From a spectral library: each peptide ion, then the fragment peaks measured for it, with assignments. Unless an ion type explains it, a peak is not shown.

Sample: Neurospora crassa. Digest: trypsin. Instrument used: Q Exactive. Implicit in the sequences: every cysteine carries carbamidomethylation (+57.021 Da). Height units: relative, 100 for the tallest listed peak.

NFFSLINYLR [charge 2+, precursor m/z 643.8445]
<peaks>
120.0810, 100% [Imm-F]
136.0760, 12% [Imm-Y]
158.0930, 5% [y1-NH3]
173.1280, 8% [int. SL-CO]
175.1190, 29% [y1]
201.1240, 9% [int. SL]
228.1340, 6% [int. IN]
234.1240, 75% [a2]
262.1190, 18% [b2]
271.1780, 5% [y2-NH3]
288.2030, 4% [y2]
392.1590, 5% [b3-NH3]
409.1870, 12% [b3]
451.2650, 4% [y3]
548.2860, 7% [y4-NH3]
565.3100, 17% [y4]
678.3940, 23% [y5]
791.4790, 16% [y6]
878.5110, 44% [y7]
1025.5790, 44% [y8]
</peaks>
Assignment confidence: 99%

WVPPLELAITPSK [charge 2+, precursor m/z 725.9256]
<peaks>
129.1030, 44% [y1-H2O]
130.0870, 25% [y1-NH3]
147.1130, 45% [y1]
159.0920, 23% [Imm-W]
183.1490, 30% [int. PL-CO]
211.1450, 19% [int. PL]
234.1450, 23% [y2]
258.1600, 83% [a2]
286.1560, 15% [b2]
308.1970, 19% [int. PPL]
313.1870, 16% [y3-H2O]
331.1980, 98% [y3]
340.1870, 25% [int. PLE]
432.2460, 31% [y4]
437.2400, 32% [int. PPLE]
534.8210, 21% [y10²⁺]
550.3240, 21% [int. PPLEL]
583.3460, 100% [y11²⁺]
616.3690, 22% [y6]
621.3630, 53% [int. PPLELA]
729.4490, 20% [y7]
858.4930, 25% [y8]
971.5810, 17% [y9]
1068.6310, 29% [y10]
1165.6830, 24% [y11]
</peaks>
Assignment confidence: 90%

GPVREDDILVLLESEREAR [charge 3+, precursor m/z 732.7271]
<peaks>
127.0870, 28% [a2]
155.0820, 38% [b2]
175.1190, 73% [y1]
199.1810, 20% [int. IL-CO]
227.1760, 18% [int. IL]
246.1560, 100% [y2]
266.1540, 35% [y4²⁺]
374.1920, 21% [y6²⁺]
714.4190, 37% [y12²⁺]
726.7180, 20% [p-H2O³⁺]
727.0520, 44% [p-NH3³⁺]
730.3510, 24% [y6-NH3]
769.3480, 66% [b7]
771.9260, 18% [y13²⁺]
859.3900, 28% [y7-NH3]
882.4320, 44% [b8]
893.9640, 21% [y15²⁺]
972.4750, 25% [y8-NH3]
976.0130, 28% [b17²⁺]
995.5180, 46% [b9]
1085.5630, 23% [y9-NH3]
1094.5880, 31% [b10]
</peaks>
Assignment confidence: 99%